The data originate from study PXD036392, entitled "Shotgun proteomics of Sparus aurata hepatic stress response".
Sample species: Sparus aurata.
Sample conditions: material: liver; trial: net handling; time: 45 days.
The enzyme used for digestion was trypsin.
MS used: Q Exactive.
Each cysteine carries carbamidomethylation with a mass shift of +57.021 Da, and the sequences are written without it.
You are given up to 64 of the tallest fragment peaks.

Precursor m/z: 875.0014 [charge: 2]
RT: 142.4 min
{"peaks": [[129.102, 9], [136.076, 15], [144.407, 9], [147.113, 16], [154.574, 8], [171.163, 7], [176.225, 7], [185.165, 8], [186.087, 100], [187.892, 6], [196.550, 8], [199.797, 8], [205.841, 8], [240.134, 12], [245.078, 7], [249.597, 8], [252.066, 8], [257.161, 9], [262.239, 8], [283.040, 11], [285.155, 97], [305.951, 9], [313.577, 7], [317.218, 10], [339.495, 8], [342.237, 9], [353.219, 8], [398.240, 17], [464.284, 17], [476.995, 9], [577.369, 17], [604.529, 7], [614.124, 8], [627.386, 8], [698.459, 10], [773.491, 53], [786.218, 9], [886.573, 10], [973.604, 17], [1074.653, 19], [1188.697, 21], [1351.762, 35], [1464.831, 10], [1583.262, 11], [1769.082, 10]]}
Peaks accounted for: y1 +K at 147.11; y3 +GI at 317.22; y4 +F at 464.28; y5 +L at 577.37; y7 +PV at 773.49; y8 +L at 886.57; y9 +S at 973.60; y10 +T at 1074.65; y11 +N at 1188.70; y12 +Y at 1351.76; y13 +I at 1464.83; b2 +AN at 186.09; b3 +V at 285.16; b4 +I at 398.24; y1-18 at 129.10; a3 at 257.16; int. PVLFGI at 627.39; imm. Y at 136.08
Proposed peptide: ANVIYNTSLPVLFGIK (0.99)
Error: +0.6 ppm; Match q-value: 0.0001; Species: Sparus aurata; Observed mass: 1747.988 Da